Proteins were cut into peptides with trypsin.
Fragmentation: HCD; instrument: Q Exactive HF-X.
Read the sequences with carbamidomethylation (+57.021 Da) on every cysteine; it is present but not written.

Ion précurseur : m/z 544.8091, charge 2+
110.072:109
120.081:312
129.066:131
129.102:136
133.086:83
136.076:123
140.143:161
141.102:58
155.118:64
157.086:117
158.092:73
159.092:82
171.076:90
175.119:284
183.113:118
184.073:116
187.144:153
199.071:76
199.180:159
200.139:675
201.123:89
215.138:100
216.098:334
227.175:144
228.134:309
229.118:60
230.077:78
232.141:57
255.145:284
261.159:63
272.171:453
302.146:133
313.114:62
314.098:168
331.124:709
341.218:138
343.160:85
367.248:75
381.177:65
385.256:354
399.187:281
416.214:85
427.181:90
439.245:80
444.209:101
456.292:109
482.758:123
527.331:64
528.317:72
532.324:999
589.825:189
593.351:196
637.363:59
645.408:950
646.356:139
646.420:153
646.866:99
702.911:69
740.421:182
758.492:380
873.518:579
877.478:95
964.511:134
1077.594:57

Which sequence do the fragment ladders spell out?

Precursor (2+) at m/z 544.8091: neutral mass 1087.604 Da.

y series, read from the C-terminus, starting from water plus a proton (19.018):
y1 175.119: +156.101 = R
y2 272.171: +97.052 = P
y3 385.256: +113.085 = L/I
y4 532.324: +147.068 = F
y5 645.408: +113.084 = L/I
y6 758.492: +113.084 = L/I
y7 873.518: +115.026 = D
Gap from the last y ion to MH+: 215.09 = a gap consistent with N + T, or Q + S

Starting from a proton (1.007), the b series reads from the N-terminus:
b2 216.098: +215.091 = a gap consistent with N + T, or Q + S
b3 331.124: +115.026 = D
b4 444.209: +113.085 = L/I

These steps get as far as [gap 215.091]DLLFLPR, leaving the gaps open. L is written for L/I.

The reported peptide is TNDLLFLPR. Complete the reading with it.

- TN: calculated 215.091, observed 215.091
The peptide's calculated mass is 1087.603 Da.

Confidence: 0.99
Labelled peaks: immonium F (120.081), y(1)-NH3 (158.092), y(1) (175.119), b(2)-NH3 (199.071), LL-CO internal (199.180), DL-CO internal (201.123), b(2) (216.098), LL internal (227.175), DL internal (229.118), ND internal (230.077), y(2)-NH3 (255.145), LF internal (261.159), y(2) (272.171), b(3)-H2O (313.114), b(3)-NH3 (314.098), b(3) (331.124), NDL internal (343.160), y(3)-H2O (367.248), y(3) (385.256), a(4) (416.214), b(4)-NH3 (427.181), b(4) (444.209), y(4) (532.324), y(5) (645.408), y(6) (758.492), y(7) (873.518)